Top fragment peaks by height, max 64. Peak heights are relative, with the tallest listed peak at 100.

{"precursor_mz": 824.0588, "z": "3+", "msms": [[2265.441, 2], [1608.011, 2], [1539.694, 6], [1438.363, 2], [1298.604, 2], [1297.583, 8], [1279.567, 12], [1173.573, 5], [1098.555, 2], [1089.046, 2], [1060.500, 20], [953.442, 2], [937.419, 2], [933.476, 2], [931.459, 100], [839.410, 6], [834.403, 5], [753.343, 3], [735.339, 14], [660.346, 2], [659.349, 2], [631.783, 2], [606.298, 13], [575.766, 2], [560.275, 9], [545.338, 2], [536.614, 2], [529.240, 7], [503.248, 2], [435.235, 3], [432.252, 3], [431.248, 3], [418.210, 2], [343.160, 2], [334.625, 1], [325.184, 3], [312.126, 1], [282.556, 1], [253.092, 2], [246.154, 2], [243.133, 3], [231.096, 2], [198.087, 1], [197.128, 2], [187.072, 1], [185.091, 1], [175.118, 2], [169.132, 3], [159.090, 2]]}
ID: LYHDPNVNGGTELEPVEGNPYR
Match probability: 0.99
Other candidates: none found
Modifications: none | Chemical formula: C108H160N30O37 | Intensity explained: 79% | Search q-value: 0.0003 | Source protein: Nuclear pore complex protein Nup107 (NUP107, P57740) | Position in protein: 383-404 | Taxon: Homo sapiens | Order not shown by the fragments: L1-D4, P5-V7, G9-E12, G18-N19, P20-Y21
Ions assigned:
mz,ion
175.118,y1
435.235,y3
606.298,y5
735.339,y6
834.403,y7
931.459,y8
1060.500,y9
1173.573,y10
529.240,b4
839.410,b7
953.442,b8
1297.583,b12
1539.694,b14
418.210,y3-17
575.766,b11-18(2+)
1279.567,b12-18
169.132,internal PV-28
187.072,internal EG
197.128,internal PV
231.096,internal TE
243.133,internal EL
253.092,internal HD

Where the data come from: Derived from Homo sapiens. The study develops a BioID proximity-labelling design for endogenous p53 in which a T2A-BirA* module is knocked into the TP53 locus and a base editor converts T2A cleavage into a p53-BirA* fusion, giving isogenic control and bait populations. Endogenous-design samples are compared with forced overexpression of p53-BirA* and parental controls by label-free quantification after doxorubicin treatment, in biological triplicate. The sample: strain: HCT116; material: cells; treatment: doxorubicin and biotin; dose: doxorubicin 1 µM; biotin 50 µM; time: 24 h; medium: McCoy's 5A with dialyzed FBS; extract: streptavidin enrichment of biotinylated proteins. Peptides were produced with trypsin as the protease. Recorded on Q Exactive. Note that fragments of known charge are reported as if singly charged.